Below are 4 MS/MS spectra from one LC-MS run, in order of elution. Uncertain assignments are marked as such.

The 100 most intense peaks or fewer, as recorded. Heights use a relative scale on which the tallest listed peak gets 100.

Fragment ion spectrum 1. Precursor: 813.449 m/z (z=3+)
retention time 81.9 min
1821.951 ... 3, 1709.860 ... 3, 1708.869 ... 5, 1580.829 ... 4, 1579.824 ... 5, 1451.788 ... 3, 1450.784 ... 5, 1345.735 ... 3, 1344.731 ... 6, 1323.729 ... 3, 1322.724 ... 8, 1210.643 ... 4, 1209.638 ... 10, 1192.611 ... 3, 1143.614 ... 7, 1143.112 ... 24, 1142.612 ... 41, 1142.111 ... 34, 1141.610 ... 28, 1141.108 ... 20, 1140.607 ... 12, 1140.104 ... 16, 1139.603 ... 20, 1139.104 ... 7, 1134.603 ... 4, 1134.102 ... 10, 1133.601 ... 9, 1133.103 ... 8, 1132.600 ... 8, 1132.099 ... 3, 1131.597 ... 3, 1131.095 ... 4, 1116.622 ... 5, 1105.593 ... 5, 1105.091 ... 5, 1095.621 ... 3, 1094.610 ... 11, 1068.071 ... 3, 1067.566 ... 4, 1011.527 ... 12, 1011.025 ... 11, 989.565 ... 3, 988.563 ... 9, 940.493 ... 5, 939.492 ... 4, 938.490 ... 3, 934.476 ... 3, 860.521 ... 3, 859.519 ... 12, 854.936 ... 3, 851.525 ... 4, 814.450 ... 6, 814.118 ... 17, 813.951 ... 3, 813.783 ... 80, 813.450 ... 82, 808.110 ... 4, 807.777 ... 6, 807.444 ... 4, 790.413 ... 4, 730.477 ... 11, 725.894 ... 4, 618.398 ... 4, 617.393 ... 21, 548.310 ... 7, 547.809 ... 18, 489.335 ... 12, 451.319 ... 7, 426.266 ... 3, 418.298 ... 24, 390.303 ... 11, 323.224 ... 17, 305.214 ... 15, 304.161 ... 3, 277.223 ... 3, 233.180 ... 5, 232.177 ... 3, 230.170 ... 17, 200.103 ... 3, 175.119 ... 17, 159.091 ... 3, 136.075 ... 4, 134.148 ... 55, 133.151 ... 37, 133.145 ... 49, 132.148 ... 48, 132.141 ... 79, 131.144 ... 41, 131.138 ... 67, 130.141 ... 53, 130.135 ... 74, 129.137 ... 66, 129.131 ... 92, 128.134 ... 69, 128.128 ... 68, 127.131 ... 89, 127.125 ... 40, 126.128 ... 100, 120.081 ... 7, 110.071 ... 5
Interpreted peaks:
175.119	y1 +R
851.525	y4 +TK[TMTpro]E[Methyl]
426.266	y4(2+)
1094.610	y6 +NE
547.809	y6(2+)
1209.638	y7 +D
1322.724	y8 +L
1450.784	y9 +Q
725.894	y9(2+)
1579.824	y10 +E
790.413	y10(2+)
1708.869	y11 +E
854.936	y11(2+)
1821.951	y12 +L
1011.025	y14(2+) +AQ
418.298	b1 +[TMTpro]-I
489.335	b2 +A
617.393	b3 +Q
730.477	b4 +L
859.519	b5 +E
988.563	b6 +E
1116.622	b7 +Q
1344.731	b9 +LD
1192.611	y7-17
390.303	a1
807.444	p-18(3+)
807.777	p-17(3+)
813.450	p(3+)
200.103	int. AQ
305.214	intact tag
126.128	reporter ion
127.125	reporter ion
127.131	reporter ion
128.128	reporter ion
128.134	reporter ion
129.131	reporter ion
129.137	reporter ion
130.135	reporter ion
130.141	reporter ion
131.138	reporter ion
131.144	reporter ion
132.141	reporter ion
132.148	reporter ion
133.145	reporter ion
133.151	reporter ion
134.148	reporter ion
548.310	y6(2+) M+1
618.398	b3 M+1
808.110	p-17(3+) M+1
813.783	p(3+) M+1
814.118	p(3+) M+2
814.450	p(3+) M+3
860.521	b5 M+1
989.565	b6 M+1
1011.527	y14(2+) M+1
1095.621	y6 M+1
1210.643	y7 M+1
1323.729	y8 M+1
1345.735	b9 M+1
1451.788	y9 M+1
1580.829	y10 M+1
1709.860	y11 M+1
Call: [TMTpro]-IAQLEEQLDNETK[TMTpro]E[Methyl]R (confidence 90%)
Calculated monoisotopic mass: 2437.3310 Da | Share of listed intensity explained: 81% | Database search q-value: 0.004 | Precursor neutral mass: 2437.325 Da

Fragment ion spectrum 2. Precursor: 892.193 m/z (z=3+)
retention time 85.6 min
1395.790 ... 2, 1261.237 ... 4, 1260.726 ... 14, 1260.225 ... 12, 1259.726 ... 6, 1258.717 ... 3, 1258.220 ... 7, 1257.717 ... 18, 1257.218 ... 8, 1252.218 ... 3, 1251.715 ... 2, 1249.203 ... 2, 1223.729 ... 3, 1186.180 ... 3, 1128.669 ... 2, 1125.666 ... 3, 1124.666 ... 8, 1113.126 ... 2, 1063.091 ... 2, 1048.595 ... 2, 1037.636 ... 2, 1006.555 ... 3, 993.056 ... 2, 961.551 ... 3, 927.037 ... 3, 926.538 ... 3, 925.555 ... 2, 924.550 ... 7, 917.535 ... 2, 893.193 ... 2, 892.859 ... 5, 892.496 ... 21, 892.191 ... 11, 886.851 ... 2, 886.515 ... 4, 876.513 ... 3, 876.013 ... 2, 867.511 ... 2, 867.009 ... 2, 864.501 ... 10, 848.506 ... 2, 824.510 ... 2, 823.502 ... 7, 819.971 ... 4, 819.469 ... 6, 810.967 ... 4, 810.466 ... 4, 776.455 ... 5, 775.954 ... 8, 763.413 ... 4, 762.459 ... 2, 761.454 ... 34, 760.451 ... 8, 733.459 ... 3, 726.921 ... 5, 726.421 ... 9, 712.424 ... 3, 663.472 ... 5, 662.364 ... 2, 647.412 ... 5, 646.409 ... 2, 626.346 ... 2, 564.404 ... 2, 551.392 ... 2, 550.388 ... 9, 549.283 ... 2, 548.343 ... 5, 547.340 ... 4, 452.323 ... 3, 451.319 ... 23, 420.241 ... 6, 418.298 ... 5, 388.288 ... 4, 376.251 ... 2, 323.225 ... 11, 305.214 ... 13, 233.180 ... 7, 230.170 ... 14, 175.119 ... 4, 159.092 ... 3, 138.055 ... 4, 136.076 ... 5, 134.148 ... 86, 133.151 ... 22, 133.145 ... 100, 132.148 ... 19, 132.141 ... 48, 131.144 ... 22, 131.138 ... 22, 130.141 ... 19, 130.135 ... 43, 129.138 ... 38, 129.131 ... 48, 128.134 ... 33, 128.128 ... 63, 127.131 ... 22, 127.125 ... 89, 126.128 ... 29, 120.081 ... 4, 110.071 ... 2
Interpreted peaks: -
Call: unassigned
Precursor neutral mass: 2673.557 Da

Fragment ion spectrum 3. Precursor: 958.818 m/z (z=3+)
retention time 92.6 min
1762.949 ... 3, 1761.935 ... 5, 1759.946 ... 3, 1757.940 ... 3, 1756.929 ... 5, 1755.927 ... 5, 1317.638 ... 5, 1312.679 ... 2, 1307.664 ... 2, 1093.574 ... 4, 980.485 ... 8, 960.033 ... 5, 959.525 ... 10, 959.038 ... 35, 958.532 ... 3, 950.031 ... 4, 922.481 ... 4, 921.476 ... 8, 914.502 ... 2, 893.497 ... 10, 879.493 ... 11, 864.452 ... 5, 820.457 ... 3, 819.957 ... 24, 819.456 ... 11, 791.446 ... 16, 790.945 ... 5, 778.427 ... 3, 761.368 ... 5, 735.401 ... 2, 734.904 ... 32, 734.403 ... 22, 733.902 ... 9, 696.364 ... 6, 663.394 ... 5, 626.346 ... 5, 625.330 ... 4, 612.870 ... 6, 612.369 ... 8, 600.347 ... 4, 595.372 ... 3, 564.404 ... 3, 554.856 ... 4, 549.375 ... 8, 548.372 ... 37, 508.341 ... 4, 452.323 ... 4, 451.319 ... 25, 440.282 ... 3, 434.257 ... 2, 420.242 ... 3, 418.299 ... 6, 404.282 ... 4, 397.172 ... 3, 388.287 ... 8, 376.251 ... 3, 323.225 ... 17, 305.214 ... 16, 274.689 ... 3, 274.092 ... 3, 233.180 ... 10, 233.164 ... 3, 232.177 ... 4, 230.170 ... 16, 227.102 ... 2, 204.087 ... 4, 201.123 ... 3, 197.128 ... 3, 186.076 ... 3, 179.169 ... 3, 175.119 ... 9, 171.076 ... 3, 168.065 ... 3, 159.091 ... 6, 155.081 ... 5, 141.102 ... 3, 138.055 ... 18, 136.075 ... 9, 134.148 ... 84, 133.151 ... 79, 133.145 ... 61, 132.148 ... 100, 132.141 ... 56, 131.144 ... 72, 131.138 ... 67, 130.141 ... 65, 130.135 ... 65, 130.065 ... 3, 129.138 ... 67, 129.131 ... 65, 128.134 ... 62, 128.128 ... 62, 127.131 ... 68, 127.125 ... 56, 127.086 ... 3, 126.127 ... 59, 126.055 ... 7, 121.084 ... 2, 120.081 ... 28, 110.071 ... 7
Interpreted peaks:
451.319	y1 +K[TMTpro]
548.372	y2 +P
274.689	y2(2+)
663.394	y3 +D
778.427	y4 +D
980.485	y6 +SD
1093.574	y7 +L
625.330	b5
696.364	b6 +A
864.452	b8 +PA
921.476	b9 +G
1317.638	b13
761.368	b15(2+) +FG
397.172	int. PPSD
120.081	immonium F
305.214	intact tag
126.127	reporter ion
127.125	reporter ion
127.131	reporter ion
128.128	reporter ion
128.134	reporter ion
129.131	reporter ion
129.138	reporter ion
130.135	reporter ion
130.141	reporter ion
131.138	reporter ion
131.144	reporter ion
132.141	reporter ion
132.148	reporter ion
133.145	reporter ion
133.151	reporter ion
134.148	reporter ion
121.084	immonium F M+1
452.323	y1 M+1
549.375	y2 M+1
922.481	b9 M+1
Call: ERIPEAPAGPPSDFGLFLSDDDPK[TMTpro] (confidence 99%)
Calculated monoisotopic mass: 2873.4408 Da | Share of listed intensity explained: 74% | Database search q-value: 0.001 | Precursor neutral mass: 2873.432 Da

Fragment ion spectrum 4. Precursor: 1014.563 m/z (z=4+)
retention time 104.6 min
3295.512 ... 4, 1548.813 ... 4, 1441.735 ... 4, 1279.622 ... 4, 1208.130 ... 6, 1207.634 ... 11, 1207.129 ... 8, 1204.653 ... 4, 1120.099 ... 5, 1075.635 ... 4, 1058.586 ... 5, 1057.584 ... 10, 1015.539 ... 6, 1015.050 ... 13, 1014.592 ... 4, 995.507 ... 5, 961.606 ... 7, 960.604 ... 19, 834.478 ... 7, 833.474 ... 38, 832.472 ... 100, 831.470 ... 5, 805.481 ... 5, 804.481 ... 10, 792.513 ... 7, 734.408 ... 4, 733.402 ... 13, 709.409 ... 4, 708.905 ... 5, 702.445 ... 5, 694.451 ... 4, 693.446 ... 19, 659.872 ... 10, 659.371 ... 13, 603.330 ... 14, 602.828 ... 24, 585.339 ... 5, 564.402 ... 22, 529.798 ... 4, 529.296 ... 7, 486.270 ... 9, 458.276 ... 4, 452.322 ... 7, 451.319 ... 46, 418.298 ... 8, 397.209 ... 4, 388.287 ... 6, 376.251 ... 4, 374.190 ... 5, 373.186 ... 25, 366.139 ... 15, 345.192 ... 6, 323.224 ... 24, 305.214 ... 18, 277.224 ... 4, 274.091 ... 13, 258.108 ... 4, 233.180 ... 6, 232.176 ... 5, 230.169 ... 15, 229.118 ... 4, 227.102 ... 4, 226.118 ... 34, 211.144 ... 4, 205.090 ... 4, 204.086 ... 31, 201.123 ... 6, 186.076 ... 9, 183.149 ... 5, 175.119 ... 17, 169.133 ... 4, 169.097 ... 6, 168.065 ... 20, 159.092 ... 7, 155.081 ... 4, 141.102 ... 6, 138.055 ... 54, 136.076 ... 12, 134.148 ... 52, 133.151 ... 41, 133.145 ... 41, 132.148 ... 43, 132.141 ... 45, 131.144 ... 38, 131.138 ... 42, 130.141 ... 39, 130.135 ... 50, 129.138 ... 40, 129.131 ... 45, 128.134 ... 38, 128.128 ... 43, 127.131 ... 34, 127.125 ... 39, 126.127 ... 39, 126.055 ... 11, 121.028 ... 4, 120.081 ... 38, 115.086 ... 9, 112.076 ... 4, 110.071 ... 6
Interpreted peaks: -
Call: not identified
Precursor neutral mass: 4054.223 Da

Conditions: Derived from Homo sapiens. Proteolytic enzyme: trypsin. Acquired on Orbitrap Exploris 480 with HCD.